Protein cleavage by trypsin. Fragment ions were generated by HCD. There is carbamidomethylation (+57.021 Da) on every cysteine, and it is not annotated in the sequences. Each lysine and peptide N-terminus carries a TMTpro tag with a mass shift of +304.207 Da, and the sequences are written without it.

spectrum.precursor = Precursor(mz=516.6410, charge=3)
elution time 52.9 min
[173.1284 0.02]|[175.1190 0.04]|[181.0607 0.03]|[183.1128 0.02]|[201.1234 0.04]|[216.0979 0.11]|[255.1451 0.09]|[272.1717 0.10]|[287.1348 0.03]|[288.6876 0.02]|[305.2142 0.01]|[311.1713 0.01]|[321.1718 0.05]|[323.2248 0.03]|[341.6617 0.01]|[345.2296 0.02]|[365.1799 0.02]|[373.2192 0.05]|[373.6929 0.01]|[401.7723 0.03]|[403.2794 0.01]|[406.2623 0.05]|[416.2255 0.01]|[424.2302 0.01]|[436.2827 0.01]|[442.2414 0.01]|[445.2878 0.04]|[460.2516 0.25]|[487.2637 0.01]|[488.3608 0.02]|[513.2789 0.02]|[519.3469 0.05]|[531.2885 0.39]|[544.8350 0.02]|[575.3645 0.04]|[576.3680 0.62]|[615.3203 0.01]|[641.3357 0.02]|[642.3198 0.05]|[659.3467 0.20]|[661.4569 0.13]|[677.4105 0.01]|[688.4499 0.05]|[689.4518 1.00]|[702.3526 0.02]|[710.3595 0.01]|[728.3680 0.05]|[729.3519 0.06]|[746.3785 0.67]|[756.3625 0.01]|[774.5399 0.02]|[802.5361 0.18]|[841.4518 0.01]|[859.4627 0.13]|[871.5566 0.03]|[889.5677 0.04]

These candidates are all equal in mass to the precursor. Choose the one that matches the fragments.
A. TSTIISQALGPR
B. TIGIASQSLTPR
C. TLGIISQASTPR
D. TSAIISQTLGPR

The answer is C.

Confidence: 0.99
Peak labels:
689.45 b4
746.38 y7
576.37 b3
531.29 y5
460.25 y4
659.35 y6
802.54 b5
661.46 a4
859.46 y8
216.10 internal SQ
272.17 y2
255.15 y2-NH3
729.35 y7-NH3
519.35 b2
406.26 b1
642.32 y6-NH3
321.17 y6-H2O++
728.37 y7-H2O
373.22 y3
201.12 internal IS
889.57 b6
175.12 y1
871.56 b6-H2O
287.13 internal SQA
365.18 y7-NH3++
641.34 y6-H2O
183.11 internal IS-H2O
774.54 a5
513.28 y5-H2O
173.13 internal IS-CO
305.21 cleaved tag
841.45 y8-H2O
442.24 y4-H2O
373.69 y7++